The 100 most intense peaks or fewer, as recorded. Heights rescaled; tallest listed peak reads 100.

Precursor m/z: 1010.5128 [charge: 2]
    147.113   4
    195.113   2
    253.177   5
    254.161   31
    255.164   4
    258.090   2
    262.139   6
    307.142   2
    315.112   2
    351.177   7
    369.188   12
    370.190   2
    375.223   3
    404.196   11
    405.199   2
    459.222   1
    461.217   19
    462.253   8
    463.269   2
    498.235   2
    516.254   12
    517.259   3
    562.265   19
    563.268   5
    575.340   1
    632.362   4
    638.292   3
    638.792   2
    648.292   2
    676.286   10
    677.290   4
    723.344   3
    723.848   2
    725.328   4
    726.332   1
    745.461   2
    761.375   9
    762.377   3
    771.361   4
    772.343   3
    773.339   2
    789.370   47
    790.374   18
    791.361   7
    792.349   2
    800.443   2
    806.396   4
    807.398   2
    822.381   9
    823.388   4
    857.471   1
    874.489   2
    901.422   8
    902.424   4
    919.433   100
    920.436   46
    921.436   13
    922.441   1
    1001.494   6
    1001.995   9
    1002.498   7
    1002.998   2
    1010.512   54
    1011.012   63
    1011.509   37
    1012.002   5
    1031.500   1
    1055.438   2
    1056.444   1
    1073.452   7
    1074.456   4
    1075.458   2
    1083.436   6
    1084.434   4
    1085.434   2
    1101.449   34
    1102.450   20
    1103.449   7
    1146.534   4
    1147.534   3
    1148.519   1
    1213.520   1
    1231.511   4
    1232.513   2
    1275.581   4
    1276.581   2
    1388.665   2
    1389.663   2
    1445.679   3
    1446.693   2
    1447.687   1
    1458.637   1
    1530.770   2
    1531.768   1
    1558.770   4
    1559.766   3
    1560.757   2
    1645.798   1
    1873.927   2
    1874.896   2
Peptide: RPFTANLGC(pam)DELGISLDK, 0.75 / other, 0.25
Assignments:
mz,ion
147.113,y1
262.139,y2
375.223,y3
462.253,y4
575.340,y5
632.362,y6
874.489,y8
254.161,b2
800.443,b7
857.471,b8
1031.500,b9
516.254,b9(2+)
1146.534,b10
1275.581,b11
638.292,b11(2+)
1388.665,b12
1445.679,b13
723.344,b13(2+)
1558.770,b14
1645.798,b15
1873.927,b17
771.361,b14-NH3(2+)
1530.770,a14
1001.494,prec-H2O(2+)
1001.995,prec-NH3(2+)
1010.512,prec(2+)
255.164,b2 iso1
638.792,b11(2+) iso1
723.848,b13(2+) iso1
1002.498,prec-NH3(2+) iso1
1002.998,prec-NH3(2+) iso2
1011.012,prec(2+) iso1
1011.509,prec(2+) iso2
1012.002,prec(2+) iso3
1147.534,b10 iso1
1276.581,b11 iso1
1389.663,b12 iso1
1446.693,b13 iso1
1447.687,b13 iso2
1531.768,a14 iso1
1559.766,b14 iso1
1560.757,b14 iso2

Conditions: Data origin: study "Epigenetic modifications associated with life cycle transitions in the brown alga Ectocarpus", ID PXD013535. The sample was obtained from Ectocarpus siliculosus. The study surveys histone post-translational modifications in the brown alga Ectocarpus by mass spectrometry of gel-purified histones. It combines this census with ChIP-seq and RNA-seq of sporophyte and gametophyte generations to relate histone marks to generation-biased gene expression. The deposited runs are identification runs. Experimental condition: strain: Ec32; material: histones from isolated nuclei; extract: acid-extracted histones, SDS-PAGE gel band, protease digest. Enzyme used for proteolysis: trypsin. Fragment spectra were generated by HCD and measured on Q Exactive HF-X.